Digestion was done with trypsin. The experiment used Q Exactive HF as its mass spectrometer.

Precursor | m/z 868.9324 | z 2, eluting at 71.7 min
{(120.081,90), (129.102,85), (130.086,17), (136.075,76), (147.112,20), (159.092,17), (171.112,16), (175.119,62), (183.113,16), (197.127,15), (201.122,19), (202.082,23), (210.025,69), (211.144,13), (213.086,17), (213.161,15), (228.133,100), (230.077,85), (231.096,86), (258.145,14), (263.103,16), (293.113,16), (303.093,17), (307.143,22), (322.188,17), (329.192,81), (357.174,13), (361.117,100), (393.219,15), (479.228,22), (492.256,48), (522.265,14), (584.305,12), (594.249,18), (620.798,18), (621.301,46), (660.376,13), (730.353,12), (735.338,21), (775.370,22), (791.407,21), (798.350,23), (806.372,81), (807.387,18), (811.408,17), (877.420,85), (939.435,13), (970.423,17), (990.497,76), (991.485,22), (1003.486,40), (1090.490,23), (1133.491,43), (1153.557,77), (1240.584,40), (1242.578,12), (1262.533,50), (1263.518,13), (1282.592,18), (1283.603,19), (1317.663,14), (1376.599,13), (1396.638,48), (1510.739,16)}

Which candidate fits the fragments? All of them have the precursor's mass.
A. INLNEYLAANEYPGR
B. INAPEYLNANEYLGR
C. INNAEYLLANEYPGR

INLNEYLAANEYPGR, option A.

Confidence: very strong
Peaks accounted for: 136.075 is immonium Y | 175.119 is y1 | 228.133 is b2 | 329.192 is y3 | 357.174 is internal-LNE | 492.256 is y4 | 584.305 is b5 | 621.301 is y5 | 735.338 is y6 | 806.372 is y7 | 877.420 is y8 | 990.497 is y9 | 1153.557 is y10 | 1282.592 is y11 | 1283.603 is y11 iso1 | 1396.638 is y12